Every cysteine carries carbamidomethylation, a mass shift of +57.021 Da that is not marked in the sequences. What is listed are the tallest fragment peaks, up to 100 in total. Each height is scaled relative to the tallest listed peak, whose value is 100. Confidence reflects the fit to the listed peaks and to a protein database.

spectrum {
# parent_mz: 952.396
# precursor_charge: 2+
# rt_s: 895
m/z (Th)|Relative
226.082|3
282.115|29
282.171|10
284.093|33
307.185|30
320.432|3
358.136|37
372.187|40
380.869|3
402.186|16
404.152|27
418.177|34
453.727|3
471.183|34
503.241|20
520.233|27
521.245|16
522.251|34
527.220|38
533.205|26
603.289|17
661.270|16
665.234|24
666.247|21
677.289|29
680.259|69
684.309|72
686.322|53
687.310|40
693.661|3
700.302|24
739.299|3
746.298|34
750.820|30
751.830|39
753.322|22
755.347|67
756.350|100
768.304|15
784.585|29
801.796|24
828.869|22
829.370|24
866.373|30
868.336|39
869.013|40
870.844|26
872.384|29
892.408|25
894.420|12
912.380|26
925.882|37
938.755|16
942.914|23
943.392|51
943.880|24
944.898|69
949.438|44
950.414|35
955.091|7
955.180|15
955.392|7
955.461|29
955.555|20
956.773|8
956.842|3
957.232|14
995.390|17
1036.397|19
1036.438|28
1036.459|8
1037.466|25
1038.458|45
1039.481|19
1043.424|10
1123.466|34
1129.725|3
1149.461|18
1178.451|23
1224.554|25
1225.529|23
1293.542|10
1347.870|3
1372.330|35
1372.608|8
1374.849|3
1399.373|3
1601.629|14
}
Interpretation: CSGVEFSTSGHAYTDTGK
How sure: 0.99
Mods: only the fixed ones
Calculated monoisotopic mass: 1902.8054 Da
Share of listed intensity explained: 34%
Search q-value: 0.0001
Precursor neutral mass: 1902.777 Da
Stretches of unproven order: G3-V4, S7-T8, T14-K18
Peak identities: y6 (684.309) | b6 (680.259) | y7 (755.347) | y13²⁺ (686.322) | precursor-H2O²⁺ (943.392) | y9 (949.438) | b8 (868.336) | y14²⁺ (750.820) | y13-H2O²⁺ (677.289) | int. SGH (282.115) | y17²⁺ (872.384) | b4 (404.152) | b5 (533.205) | y12 (1224.554) | y8 (892.408) | y16²⁺ iso1 (829.370) | precursor-NH3²⁺ (943.880) | y16²⁺ (828.869) | y5-H2O (503.241) | b11 (1149.461) | y5 (521.245) | y10 (1036.459) | b9 (955.392)

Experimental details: Recorded for this sample: organism: Macaca fascicularis; material: sperm. Digestion enzyme: trypsin. The spectra were recorded on timsTOF Pro.